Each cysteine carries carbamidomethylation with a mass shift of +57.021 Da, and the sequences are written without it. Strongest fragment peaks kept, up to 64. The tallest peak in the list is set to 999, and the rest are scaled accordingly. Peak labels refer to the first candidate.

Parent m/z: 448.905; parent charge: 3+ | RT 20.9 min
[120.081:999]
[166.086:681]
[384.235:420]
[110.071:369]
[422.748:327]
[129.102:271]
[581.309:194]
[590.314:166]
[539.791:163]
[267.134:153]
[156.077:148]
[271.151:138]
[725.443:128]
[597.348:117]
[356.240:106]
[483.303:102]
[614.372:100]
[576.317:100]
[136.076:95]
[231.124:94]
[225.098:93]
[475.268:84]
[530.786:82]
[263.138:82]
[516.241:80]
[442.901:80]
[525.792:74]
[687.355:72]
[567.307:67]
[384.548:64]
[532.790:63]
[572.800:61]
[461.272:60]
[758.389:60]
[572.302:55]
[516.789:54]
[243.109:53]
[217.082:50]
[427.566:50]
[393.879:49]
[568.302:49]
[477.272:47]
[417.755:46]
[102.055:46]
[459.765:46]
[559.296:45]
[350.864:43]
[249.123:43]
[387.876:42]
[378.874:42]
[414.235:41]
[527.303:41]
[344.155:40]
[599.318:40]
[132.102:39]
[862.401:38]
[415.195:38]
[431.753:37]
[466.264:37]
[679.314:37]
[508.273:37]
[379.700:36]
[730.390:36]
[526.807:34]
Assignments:
- imm E, 102.055
- imm H, 110.071
- imm F, 120.081
- y1, 166.086
- int SE, 217.082
- int HS, 225.098
- y2-H2O, 249.123
- y2, 267.134
- b2, 271.151
- a3, 356.240
- b3, 384.235
- b7-H2O++, 422.748
- b7++, 431.753
- p-H2O+++, 442.901
- b8-H2O++, 466.264
- b8++, 475.268
- b4, 483.303
- b9-H2O++, 530.786
- b9++, 539.791
- b10-H2O++, 581.309
- b10++, 590.314
- b5, 597.348
- b6, 725.443
- y7, 862.401
Candidate: RNLVNKHSETF, confident
Mods: none; Formula: C58H93N19O18; Explained intensity: 65%; Backbone bonds with an ion: 9 of 10; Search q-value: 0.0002; Protein: COP9 signalosome complex subunit 3 (COPS3, Q9UNS2); Position in protein: 276-286; Protein's organism: Homo sapiens

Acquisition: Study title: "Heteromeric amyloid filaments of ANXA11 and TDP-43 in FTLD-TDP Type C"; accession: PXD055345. The material is from Homo sapiens. Sarkosyl-insoluble filaments were extracted from cortex of individuals with FTLD-TDP Type C and analysed by chymotryptic peptide mass spectrometry. The aim was to identify the proteins that make up the filaments, including ANXA11 together with TDP-43. Runs are STAGE-tip peptide fractions from two individuals. Experimental condition: material: prefrontal cortex, sarkosyl-insoluble filament extract; clinical group: FTLD-TDP type C; extract: sarkosyl-insoluble, chymotrypsin digest; fraction: 3. The digesting enzyme was chymotrypsin. Fragmentation by HCD; spectra measured on Q Exactive Plus.